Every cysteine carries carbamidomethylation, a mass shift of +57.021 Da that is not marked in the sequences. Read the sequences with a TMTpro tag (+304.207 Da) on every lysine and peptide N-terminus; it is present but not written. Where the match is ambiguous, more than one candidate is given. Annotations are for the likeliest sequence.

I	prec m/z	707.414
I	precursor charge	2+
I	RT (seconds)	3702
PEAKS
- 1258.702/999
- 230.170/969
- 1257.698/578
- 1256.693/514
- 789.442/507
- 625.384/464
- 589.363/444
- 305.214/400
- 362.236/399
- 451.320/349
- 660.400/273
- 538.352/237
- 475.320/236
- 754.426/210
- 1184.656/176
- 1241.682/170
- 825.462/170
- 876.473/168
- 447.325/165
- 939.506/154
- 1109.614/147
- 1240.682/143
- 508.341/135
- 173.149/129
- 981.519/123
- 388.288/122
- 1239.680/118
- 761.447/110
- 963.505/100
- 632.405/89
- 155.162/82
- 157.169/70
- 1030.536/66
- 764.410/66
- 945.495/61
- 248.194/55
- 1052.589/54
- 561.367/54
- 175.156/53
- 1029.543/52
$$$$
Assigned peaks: 451.32 (y1); 538.35 (y2); 625.38 (y3); 754.43 (y4); 825.46 (y5); 939.51 (y6); 1052.59 (y7); 362.24 (b1); 475.32 (b2); 589.36 (b3); 660.40 (b4); 789.44 (b5); 876.47 (b6); 963.51 (b7); 945.50 (b7-H2O); 447.33 (a2); 561.37 (a3); 632.41 (a4); 761.45 (a5); 305.21 (tag ion)
Possible sequences:
- GLNAESSK, 0.99
Molecular formula: C48[13C]14H106N12[15N]4O20
Theoretical neutral mass: 1412.8120 Da
Share of listed intensity explained: 49%
Backbone bonds with an ion: 7 of 7
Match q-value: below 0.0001
From protein: Pleckstrin homology domain-containing family A member 7 (PLEKHA7, Q6IQ23)
Residues: 1041-1048
Order not shown by the fragments: none

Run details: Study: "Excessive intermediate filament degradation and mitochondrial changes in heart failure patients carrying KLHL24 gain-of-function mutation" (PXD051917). Species of origin: Homo sapiens. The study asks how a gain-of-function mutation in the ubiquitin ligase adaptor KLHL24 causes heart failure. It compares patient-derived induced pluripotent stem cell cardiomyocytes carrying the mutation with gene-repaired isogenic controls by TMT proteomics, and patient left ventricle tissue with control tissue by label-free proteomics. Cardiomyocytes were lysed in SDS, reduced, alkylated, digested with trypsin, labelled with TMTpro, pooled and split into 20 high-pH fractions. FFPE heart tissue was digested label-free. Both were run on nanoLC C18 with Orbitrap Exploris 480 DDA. enzyme=trypsin. Fragment spectra were generated by HCD and measured on Orbitrap Exploris 480.